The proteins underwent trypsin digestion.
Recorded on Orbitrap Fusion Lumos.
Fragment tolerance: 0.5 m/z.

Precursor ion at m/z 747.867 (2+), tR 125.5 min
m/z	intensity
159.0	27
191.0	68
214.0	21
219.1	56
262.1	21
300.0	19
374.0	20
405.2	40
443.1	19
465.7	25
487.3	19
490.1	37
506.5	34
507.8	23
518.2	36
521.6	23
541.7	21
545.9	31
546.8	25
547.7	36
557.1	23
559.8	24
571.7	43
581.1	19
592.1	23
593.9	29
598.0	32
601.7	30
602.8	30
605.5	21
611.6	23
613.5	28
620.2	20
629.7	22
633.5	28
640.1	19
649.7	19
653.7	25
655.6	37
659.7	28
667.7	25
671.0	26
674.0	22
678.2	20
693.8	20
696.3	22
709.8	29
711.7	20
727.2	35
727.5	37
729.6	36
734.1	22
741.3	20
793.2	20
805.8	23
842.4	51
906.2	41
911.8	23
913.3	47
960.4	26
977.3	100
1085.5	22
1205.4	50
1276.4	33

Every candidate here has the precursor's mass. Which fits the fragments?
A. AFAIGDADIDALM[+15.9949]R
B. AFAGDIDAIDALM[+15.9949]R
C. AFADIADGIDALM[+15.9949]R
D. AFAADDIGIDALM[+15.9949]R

Choice C, AFADIADGIDALM[+15.9949]R. Matched b and y ions: 7 for A, 6 for B, 10 for C and 5 for D.

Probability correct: 99%
Peak assignments:
y9: 977.3
a2: 191.0
b2: 219.1
y11: 1205.4
y8: 906.2
b4: 405.2
a5: 490.1
b5: 518.2
y4: 506.5
y12: 1276.4
y10++: 545.9
y9-NH3: 960.4
y6: 734.1
a3: 262.1